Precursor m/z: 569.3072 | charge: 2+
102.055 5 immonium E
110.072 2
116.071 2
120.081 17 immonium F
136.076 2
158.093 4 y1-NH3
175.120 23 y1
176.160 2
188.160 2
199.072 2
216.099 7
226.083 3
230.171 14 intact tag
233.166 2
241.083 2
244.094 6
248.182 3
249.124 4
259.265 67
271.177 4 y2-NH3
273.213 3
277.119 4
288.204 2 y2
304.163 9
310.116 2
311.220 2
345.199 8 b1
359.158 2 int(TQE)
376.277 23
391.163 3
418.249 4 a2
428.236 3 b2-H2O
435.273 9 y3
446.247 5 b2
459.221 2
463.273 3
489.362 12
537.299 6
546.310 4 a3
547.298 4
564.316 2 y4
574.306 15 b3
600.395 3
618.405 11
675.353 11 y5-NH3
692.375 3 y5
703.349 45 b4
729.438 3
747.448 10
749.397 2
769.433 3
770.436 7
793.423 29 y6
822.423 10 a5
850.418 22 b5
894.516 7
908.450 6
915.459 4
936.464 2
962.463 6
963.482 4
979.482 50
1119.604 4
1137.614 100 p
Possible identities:
1) (+229.16)-DTQEFLR, 99%
Monoisotopic mass: 1136.6029 Da; Explained intensity: 53%; Backbone bonds with an ion: 6 of 6; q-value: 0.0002; Source protein: Putative dipeptidase YtjP (ytjP, O34944); Protein's organism: Bacillus subtilis; Neutral mass: 1136.600 Da; Residues the ladder does not order: none

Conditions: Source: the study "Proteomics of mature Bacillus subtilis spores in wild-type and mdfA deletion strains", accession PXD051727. Organism of origin: Bacillus subtilis PY79. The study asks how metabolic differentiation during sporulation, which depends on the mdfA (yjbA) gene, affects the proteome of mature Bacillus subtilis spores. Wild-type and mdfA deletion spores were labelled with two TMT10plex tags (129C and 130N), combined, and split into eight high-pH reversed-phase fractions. Sample details: strain: PY79; material: mature spores; extract: high pH reversed-phase peptide fraction; fraction: 1. Protease for the digest: trypsin. MS/MS acquired on Orbitrap Fusion.